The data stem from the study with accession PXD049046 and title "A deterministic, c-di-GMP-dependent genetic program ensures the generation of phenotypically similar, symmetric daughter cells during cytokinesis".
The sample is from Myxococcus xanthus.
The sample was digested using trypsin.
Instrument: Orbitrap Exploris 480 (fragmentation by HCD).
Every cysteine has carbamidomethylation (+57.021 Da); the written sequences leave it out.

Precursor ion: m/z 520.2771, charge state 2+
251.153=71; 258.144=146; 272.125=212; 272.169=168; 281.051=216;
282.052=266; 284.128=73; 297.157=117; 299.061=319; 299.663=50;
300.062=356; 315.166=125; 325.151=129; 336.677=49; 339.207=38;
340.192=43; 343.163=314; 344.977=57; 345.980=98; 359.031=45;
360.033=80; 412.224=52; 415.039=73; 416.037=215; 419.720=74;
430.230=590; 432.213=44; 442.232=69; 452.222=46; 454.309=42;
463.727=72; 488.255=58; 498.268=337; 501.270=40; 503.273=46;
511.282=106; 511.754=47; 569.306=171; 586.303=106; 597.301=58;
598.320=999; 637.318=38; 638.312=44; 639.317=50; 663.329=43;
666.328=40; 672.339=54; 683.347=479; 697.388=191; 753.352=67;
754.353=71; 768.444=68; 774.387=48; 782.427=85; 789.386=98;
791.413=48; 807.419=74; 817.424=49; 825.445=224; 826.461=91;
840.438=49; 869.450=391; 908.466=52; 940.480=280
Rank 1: VDGAVPAPGEK 90%
Modifications: none
Molecular formula: C45H74N12O16
Intensity explained: 40%
Protein match: Xaa-Pro aminopeptidase (pepP, Q1DAR8)
Protein's organism: Myxococcus xanthus
Precursor neutral mass: 1038.540 Da
Matched peaks: 598.320 -> y6, 430.230 -> y4, 343.163 -> b4, 940.480 -> y10, 825.445 -> y9, 272.125 -> b3, 697.388 -> y7, 258.144 -> y2-H2O, 325.151 -> b4-H2O, 315.166 -> y3-H2O, 442.232 -> b5, 412.224 -> y4-H2O, 299.663 -> y6 2+, 511.754 -> precursor-NH3 2+, 340.192 -> y7-H2O 2+, 501.270 -> y5